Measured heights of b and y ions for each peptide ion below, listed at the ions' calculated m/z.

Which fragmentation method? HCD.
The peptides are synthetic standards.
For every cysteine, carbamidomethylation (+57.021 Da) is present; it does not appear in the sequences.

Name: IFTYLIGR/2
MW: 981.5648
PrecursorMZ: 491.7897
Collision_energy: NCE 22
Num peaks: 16
175.119 1 y1
229.658 1 y4(2+)
232.140 6 y2
261.160 38 b2
311.190 1 y5(2+)
345.224 10 y3
361.713 4 y6(2+)
362.207 9 b3
435.248 3 y7(2+)
458.309 16 y4
525.271 2 b4
621.372 21 y5
638.355 2 b5
722.420 100 y6
751.439 1 b6
869.488 17 y7

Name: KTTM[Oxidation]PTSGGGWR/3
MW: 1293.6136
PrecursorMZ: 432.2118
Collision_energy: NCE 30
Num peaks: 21
175.119 9 y1
209.614 3 y3(2+)
230.150 3 b2
238.124 3 y4(2+)
239.620 2 b4(2+)
266.635 1 y5(2+)
310.151 2 y6(2+)
331.198 4 b3
338.670 6 b6(2+)
361.198 6 y2
409.201 4 y8(2+)
418.220 11 y3
475.241 24 y4
478.233 25 b4
532.263 57 y5
575.286 1 b5
619.295 100 y6
676.333 2 b6
720.342 11 y7
763.365 1 b7
817.395 5 y8

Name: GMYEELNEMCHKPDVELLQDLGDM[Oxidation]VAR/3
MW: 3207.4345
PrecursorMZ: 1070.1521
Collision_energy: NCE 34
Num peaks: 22
175.119 57 y1
189.069 45 b2
246.156 17 y2
345.224 17 y3
352.133 80 b3
481.175 41 b4
492.260 59 y4
610.218 29 b5
664.308 67 y6
723.302 14 b6
777.392 100 y7
837.345 8 b7
892.419 79 y8
907.969 11 y16(2+)
1020.478 78 y9
1133.562 50 y10
1243.577 11 y21(2+)
1246.646 35 y11
1375.689 15 y12
1474.757 11 y13
1522.612 16 b12
1686.837 57 y15

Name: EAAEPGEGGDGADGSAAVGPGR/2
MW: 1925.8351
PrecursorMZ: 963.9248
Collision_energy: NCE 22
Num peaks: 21
201.087 7 b2
272.124 4 b3
329.193 5 y3
386.215 31 y4
401.167 13 b4
485.283 8 y5
556.320 5 y6
627.357 2 y7
684.284 4 b7
763.845 100 y18(2+)
771.411 5 y9
828.366 7 y19(2+)
863.885 5 y20(2+)
886.438 11 y10
913.353 3 b10
1014.496 6 y12
1186.545 3 y14
1243.566 10 y15
1429.630 2 y17
1526.683 14 y18
1541.635 5 b18

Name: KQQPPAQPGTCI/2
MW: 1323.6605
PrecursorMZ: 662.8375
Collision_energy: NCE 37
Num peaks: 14
132.102 2 y1
257.161 14 b2
292.133 71 y2
385.219 36 b3
393.180 8 y3
438.240 2 b8(2+)
450.202 2 y4
482.272 3 b4
547.254 100 y5
650.362 30 b6
778.421 49 b7
932.495 3 b9
940.456 24 y9
1033.542 2 b10

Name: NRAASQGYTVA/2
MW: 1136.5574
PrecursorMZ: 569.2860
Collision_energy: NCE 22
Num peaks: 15
189.123 37 y2
271.151 4 b2
290.171 17 y3
343.172 3 b7(2+)
413.226 15 b4
424.704 20 b8(2+)
475.228 97 b9(2+)
500.258 6 b5
524.762 43 b10(2+)
628.316 15 b6
685.338 13 b7
725.346 5 y7
848.401 52 b8
867.421 7 y9
949.449 100 b9